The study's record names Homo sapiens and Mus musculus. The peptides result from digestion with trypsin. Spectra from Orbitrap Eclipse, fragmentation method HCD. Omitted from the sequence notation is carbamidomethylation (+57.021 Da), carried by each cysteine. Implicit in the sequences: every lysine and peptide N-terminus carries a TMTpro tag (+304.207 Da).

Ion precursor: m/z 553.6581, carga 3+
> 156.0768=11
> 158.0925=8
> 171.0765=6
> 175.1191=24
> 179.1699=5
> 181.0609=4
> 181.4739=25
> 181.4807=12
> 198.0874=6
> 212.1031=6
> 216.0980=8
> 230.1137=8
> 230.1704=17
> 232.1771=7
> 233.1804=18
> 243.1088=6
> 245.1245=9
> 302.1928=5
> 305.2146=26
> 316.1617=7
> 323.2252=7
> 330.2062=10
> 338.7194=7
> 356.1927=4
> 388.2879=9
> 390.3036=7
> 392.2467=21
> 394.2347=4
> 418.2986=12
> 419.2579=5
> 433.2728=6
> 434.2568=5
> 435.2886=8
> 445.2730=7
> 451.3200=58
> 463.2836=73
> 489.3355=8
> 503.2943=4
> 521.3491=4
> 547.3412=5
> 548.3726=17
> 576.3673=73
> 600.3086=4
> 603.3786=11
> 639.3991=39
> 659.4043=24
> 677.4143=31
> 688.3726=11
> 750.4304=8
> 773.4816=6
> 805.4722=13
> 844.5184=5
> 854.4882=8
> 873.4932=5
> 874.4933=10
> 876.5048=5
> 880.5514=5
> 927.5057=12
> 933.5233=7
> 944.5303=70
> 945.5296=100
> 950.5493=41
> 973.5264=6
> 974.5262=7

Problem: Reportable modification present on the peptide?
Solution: No reportable modification.

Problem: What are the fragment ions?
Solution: 576.3673 = b3, 463.2836 = b2, 451.3200 = y1, 639.3991 = y3, 677.4143 = b4, 305.2146 = cleaved tag, 659.4043 = b4-H2O, 392.2467 = b1, 548.3726 = a3, 805.4722 = b5, 874.4933 = b6-H2O, 750.4304 = y4-NH3, 435.2886 = a2, 854.4882 = y5, 445.2730 = b2-H2O

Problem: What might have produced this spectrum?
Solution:
1) SALTQSQSTK: 0.99

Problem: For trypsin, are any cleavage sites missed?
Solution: It has none.

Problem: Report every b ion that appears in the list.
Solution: b1, b2, b3, b4 and b5.

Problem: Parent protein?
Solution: BRCA2-interacting transcriptional repressor EMSY (Emsy, Q8BMB0, Mus musculus), residues 891 to 900.